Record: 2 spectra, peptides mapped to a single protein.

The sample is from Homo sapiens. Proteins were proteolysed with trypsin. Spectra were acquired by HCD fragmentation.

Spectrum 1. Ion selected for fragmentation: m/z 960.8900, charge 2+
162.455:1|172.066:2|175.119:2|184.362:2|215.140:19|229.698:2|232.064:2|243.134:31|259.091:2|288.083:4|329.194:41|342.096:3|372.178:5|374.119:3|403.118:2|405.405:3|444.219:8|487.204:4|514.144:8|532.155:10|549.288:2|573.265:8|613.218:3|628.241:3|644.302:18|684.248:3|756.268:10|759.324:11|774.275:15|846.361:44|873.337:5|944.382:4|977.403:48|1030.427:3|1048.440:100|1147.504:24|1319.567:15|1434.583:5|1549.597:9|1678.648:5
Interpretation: LEEDDGDVAMSDAQ(+0.98)DGPR
Confidence: confident
Ions assigned: {"y1+": 175.12, "a2+": 215.14, "b2+": 243.13, "internal EE": 259.09, "internal DDG": 288.08, "y3+": 329.19, "b3+": 372.18, "internal EED": 374.12, "y4+": 444.22, "b4+": 487.20, "y5+": 573.27, "y6+": 644.30, "b7-H2O+": 756.27, "y7+": 759.32, "b7+": 774.28, "y8+": 846.36, "b8+": 873.34, "b9+": 944.38, "y9+": 977.40, "y10-H2O+": 1030.43, "y10+": 1048.44, "y11+": 1147.50, "y13+": 1319.57, "y14+": 1434.58, "y15+": 1549.60, "y16+": 1678.65}

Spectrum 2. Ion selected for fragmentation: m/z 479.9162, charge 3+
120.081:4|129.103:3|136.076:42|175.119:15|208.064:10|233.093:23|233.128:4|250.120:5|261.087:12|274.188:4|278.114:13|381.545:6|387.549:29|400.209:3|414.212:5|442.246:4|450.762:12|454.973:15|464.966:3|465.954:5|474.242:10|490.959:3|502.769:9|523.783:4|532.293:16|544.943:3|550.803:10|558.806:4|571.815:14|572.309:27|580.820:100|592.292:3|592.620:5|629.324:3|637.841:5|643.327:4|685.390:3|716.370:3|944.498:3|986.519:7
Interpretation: YNPYTTRPNRR
Confidence: confident
Ions assigned: {"immonium Y": 136.08, "y1+": 175.12, "a2+": 250.12, "b2-NH3+": 261.09, "b2+": 278.11, "y9+++": 387.55, "y7-NH3++": 442.25, "y7++": 450.76, "parent-NH3+++": 474.24, "y8-NH3++": 523.78, "y8++": 532.29, "y9-H2O++": 571.82, "y9-NH3++": 572.31, "y9++": 580.82, "y10-NH3++": 629.32, "y10++": 637.84, "internal PYTTRP": 716.37}

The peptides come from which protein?
Nuclear RNA export factor 1 (NXF1, Q9UBU9).

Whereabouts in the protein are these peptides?
LEEDDGDVAMSDAQDGPR (52-69), YNPYTTRPNRR (72-82).

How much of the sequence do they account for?
Of 619 residues, they cover 29 (5%).